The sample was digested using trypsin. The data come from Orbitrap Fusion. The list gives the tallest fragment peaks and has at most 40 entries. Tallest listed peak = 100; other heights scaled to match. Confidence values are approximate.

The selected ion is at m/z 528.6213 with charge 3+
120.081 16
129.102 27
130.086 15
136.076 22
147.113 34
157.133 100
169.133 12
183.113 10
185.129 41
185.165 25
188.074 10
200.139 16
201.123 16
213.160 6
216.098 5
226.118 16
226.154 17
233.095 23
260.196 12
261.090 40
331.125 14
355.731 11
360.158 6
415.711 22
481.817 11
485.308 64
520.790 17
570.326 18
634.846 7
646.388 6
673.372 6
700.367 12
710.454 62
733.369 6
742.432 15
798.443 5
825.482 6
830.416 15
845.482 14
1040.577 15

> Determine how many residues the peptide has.
14 residues long.

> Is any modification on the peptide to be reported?
The answer is no.

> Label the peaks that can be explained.
y1+ +K (147.11) | y2+ +I (260.20) | y4+ +PQ (485.31) | y6+ +PK (710.45) | y6++ (355.73) | y7+ +D (825.48) | y9+ +SQ (1040.58) | y9++ (520.79) | y10++ +V (570.33) | y11++ +E (634.85) | y12++ +M (700.37) | b2+ +AL (185.13) | y1-H2O+ (129.10) | y1-NH3+ (130.09) | a2+ (157.13) | internal SQ (216.10) | internal PQ (226.12) | internal PK (226.15) | internal ME-CO (233.10) | internal ME (261.09) | internal SQD (331.13) | internal MEV (360.16)

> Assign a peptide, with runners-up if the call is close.
1. ALMEVSQDPKPQIK (almost certain, 99%)

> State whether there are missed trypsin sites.
None.

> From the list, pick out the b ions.
b2.

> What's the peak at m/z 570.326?
m/z 570.326 is due to y10++, that is, the last 10 residues (VSQDPKPQIK), charge 2+.

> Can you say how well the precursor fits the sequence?
From the calculated m/z, 528.6202, an error of +2.0 ppm follows.